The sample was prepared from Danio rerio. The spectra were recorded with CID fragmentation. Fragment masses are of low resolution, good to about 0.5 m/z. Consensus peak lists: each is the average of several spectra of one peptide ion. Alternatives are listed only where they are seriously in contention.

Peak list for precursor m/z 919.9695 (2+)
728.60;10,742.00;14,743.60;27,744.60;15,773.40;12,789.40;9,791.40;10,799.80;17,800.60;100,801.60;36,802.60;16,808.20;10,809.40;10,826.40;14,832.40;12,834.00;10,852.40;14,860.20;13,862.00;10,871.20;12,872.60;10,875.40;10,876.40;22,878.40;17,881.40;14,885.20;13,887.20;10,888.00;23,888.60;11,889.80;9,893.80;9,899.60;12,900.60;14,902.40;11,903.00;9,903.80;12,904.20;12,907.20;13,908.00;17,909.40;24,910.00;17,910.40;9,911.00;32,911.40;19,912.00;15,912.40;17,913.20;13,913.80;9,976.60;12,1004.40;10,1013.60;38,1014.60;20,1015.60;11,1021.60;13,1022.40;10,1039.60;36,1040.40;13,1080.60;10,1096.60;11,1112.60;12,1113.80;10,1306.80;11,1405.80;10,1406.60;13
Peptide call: M[Oxidation]TSVYEVNVGPLGSITR (fairly high, 90%)
Theoretical neutral mass: 1837.9244 Da; Share of listed intensity explained: 39%; Stretches of unproven order: M1-E6, P11-L12, G13-R17
Marked peaks:
y7: 743.60
y7 M+1: 744.60
y8: 800.60
y8 M+1: 801.60
b7: 826.40
y9: 899.60
parent-H2O++: 911.00
y10: 1013.60
y10 M+1: 1014.60
b9-H2O: 1021.60
b9-H2O M+1: 1022.40
b9: 1039.60
b9 M+1: 1040.40
b10: 1096.60
y11: 1112.60
b12: 1306.80